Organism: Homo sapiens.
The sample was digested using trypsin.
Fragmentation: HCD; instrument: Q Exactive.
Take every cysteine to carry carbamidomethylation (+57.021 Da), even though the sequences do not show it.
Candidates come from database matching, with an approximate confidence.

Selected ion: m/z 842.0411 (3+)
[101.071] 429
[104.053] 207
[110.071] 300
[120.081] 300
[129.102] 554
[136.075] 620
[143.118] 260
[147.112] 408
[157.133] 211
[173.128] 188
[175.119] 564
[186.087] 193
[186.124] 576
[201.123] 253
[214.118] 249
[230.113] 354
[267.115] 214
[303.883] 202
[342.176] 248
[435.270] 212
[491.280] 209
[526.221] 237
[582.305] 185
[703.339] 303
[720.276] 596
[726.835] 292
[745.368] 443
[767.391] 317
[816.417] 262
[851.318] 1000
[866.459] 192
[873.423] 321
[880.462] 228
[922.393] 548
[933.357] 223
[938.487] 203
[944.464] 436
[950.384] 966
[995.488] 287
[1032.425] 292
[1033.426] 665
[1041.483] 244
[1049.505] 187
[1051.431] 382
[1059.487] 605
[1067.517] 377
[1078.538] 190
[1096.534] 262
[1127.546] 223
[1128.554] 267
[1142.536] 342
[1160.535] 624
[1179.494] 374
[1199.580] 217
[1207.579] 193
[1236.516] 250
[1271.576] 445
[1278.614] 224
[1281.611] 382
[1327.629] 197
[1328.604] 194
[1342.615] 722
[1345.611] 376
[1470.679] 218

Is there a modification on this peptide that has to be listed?
Yes. On the peptide: oxidation on M18.

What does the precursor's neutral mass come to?
2523.101 Da, found by subtracting 1.00728 from the m/z and multiplying the difference by 3.

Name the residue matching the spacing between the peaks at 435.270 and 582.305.
The residue matching the gap of 147.035 is methionine (M) with oxidation, residue mass 147.035.

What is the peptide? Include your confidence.
MRDMGEMVTQGQTDAQYM[Oxidation]FLR
Match probability: 0.99

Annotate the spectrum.
- 101.071: imm(Q)
- 104.053: imm(M)
- 120.081: imm(F)
- 136.075: imm(Y)
- 173.128: int VT-CO
- 175.119: y1
- 186.087: int QG
- 201.123: int VT
- 230.113: int TQ
- 435.270: y3
- 526.221: b9++
- 582.305: y4
- 720.276: b6
- 745.368: y5
- 851.318: b7
- 873.423: y6
- 880.462: y7-CH4SO
- 922.393: a8
- 933.357: b8-NH3
- 944.464: y7
- 950.384: b8
- 995.488: y8-CH4SO
- 1033.426: b9-H2O
- 1041.483: y8-H2O
- 1051.431: b9
- 1059.487: y8
- 1096.534: y9-CH4SO
- 1142.536: y9-H2O
- 1160.535: y9
- 1179.494: b10
- 1236.516: b11
- 1271.576: y10-NH3
- 1281.611: y11-CH4SO
- 1328.604: y11-NH3
- 1345.611: y11

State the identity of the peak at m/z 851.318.
The ion at m/z 851.318 is b7, corresponding to the first 7 residues (MRDMGEM), charge 1+.

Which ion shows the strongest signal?
The peak at m/z 851.318 comes from b7, that is, the first 7 residues (MRDMGEM), charge 1+.